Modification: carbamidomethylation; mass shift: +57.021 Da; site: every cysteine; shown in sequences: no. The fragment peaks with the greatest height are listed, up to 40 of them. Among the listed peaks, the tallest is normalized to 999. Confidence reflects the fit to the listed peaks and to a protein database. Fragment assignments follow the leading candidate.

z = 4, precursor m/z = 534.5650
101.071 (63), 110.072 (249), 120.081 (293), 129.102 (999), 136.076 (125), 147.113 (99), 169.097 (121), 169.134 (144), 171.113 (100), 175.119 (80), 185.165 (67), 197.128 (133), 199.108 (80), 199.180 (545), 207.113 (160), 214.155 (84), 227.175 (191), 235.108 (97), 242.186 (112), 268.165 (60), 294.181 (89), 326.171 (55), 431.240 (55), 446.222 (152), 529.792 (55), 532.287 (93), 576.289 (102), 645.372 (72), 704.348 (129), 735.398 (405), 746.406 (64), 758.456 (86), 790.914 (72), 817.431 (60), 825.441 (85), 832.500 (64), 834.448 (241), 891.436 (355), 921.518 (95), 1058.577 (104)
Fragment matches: y1 +K at 147.113, y2 +F at 294.181, y3 +H at 431.240, y4 +T at 532.287, y5 +L at 645.372, y6 +I at 758.456, y7 +Y at 921.518, y8 +H at 1058.577, y8²⁺ at 529.792, y12²⁺ at 735.398, y14²⁺ +PT at 834.448, b2 +LL at 227.175, y1-H2O at 129.102, y14-H2O²⁺ at 825.441, a2 at 199.180, internal-PT-CO at 171.113, internal-PT at 199.108, internal-LK at 242.186, imm H at 110.072, imm F at 120.081, imm Y at 136.076
Plausible peptides: {"LLLKPTPNTVHYILTHFK": 0.99}
Modified residues: none
Chemical formula: C103H163N25O24
Theoretical neutral mass: 2134.2303 Da
Mass error: +0.3 ppm
Share of listed intensity explained: 67%
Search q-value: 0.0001
Stretches of unproven order: L3-K4, P5-T6, P7-V10

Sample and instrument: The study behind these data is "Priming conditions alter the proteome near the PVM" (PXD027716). Origin (species): Mus musculus. Recorded for this sample: strain: T. gondii ME49 expressing GFP and luciferase; material: bone marrow-derived dendritic cells; treatment: Toxoplasma gondii infection; time: 2 h post-infection. Digestion: trypsin. Acquisition details: instrument Q Exactive HF, fragmentation HCD.